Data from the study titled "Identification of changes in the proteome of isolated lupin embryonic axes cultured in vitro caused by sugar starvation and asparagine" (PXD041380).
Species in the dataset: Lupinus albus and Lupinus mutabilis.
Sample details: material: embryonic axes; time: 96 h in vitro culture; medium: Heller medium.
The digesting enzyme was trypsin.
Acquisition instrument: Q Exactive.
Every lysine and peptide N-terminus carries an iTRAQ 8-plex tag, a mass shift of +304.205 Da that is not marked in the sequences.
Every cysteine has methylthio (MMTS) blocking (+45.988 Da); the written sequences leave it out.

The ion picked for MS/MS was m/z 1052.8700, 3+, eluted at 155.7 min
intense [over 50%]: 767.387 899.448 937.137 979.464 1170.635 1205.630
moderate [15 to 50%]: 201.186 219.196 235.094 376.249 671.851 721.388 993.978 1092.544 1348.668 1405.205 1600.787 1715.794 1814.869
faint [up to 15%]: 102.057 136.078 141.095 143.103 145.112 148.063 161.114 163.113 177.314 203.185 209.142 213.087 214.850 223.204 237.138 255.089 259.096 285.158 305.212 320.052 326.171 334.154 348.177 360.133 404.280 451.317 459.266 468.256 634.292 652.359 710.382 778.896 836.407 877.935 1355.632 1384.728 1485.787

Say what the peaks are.
y(1) +E	148.06
y(2) +S	235.09
y(3) +I	348.18
y(10)	1170.64
y(12) +VD	1384.73
y(13) +T	1485.79
y(14) +D	1600.79
y(16) +VD	1814.87
b(1) +A	376.25
b(3) +FE	652.36
b(4) +D	767.39
b(6) +PD	979.46
b(7) +I	1092.54
b(8) +I	1205.63
b(9)++ +H	671.85
b(10)++ +V	721.39
b(11)++ +D	778.90
b(12)++ +D	836.41
b(15)++ +TVD	993.98
b(21)++	1348.67
b(22)++ +I	1405.21
y(16)-NH3++	899.45
b(13)-H2O++	877.94
internal DP	213.09
internal PDI	326.17
internal DPVR	468.26
internal PVRDLE	710.38
cleaved tag	305.21

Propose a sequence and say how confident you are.
AFEDPDIIHVDDTVDPVRDLEIISE
Match confidence: 0.99

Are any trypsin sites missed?
Total missed: 1 (after R18).

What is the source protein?
Obg-like ATPase 1 (Lalb_Chr18g0058011, A0A6A4P6K6, Lupinus albus), residues 128 to 152; number of other genes with the same peptide: 2.